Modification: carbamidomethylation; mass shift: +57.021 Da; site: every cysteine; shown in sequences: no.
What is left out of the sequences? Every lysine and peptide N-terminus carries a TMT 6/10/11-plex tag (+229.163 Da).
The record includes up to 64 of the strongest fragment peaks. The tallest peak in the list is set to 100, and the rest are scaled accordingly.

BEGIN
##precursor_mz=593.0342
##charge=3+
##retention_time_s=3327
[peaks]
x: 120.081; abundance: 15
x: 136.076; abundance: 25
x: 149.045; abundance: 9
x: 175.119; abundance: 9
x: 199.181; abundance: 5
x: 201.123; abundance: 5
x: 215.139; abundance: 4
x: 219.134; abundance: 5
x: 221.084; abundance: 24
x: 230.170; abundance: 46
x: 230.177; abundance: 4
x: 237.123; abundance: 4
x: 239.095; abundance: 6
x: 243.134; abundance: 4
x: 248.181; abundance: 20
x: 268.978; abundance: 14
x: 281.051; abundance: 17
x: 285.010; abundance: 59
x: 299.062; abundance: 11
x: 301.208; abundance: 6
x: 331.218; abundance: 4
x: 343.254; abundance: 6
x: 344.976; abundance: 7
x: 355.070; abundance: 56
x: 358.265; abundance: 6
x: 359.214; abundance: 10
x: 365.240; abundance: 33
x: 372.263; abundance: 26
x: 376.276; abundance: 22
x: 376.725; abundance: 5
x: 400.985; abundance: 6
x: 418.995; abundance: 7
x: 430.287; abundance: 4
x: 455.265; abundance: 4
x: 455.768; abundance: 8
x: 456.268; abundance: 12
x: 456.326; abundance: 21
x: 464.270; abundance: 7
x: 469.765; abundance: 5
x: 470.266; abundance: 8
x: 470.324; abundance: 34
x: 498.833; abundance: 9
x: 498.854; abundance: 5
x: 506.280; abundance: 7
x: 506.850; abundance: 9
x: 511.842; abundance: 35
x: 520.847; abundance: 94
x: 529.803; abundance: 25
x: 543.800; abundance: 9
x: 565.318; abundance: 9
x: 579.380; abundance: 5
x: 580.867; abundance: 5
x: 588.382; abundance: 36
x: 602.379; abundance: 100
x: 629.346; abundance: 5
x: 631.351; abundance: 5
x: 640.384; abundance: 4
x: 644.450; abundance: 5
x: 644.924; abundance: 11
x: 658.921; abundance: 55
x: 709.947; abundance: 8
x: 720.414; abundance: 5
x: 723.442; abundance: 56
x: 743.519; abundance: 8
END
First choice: GKVPVTYLELLS
Certainty: 99%
Could also be: -
Mods: only the fixed ones
Molecular formula: C78[13C]8H143N15[15N]2O22
Calculated mass: 1776.0803 Da
Precursor mass error: +0.3 ppm
Explained intensity: 46%
Bond coverage: 8 of 11
From protein: Endophilin-B2 (Sh3glb2, Q5PPJ9)
Location: 393-404
Taxon: Rattus norvegicus
Neutral mass: 1776.081 Da
Order taken from the database: G1-K2, P4-V5, L11-S12
Fragment matches: 136.076 -> Imm-Y, 201.123 -> y2-H2O, 215.139 -> int LE-CO, 219.134 -> y2, 230.170 -> tag ion, 243.134 -> int LE, 372.263 -> b3^2, 470.324 -> b5^2, 511.842 -> b6-H2O^2, 520.847 -> b6^2, 602.379 -> b7^2, 644.450 -> b2, 658.921 -> b8^2, 723.442 -> b9^2, 743.519 -> b3

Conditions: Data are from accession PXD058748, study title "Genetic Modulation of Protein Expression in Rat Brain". The sample derives from Rattus norvegicus. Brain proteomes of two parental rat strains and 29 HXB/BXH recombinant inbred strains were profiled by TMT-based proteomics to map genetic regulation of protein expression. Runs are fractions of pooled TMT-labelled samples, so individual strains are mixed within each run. Sample details: material: whole brain. Cleavage enzyme: trypsin. How were the spectra acquired? On Orbitrap Fusion, using HCD.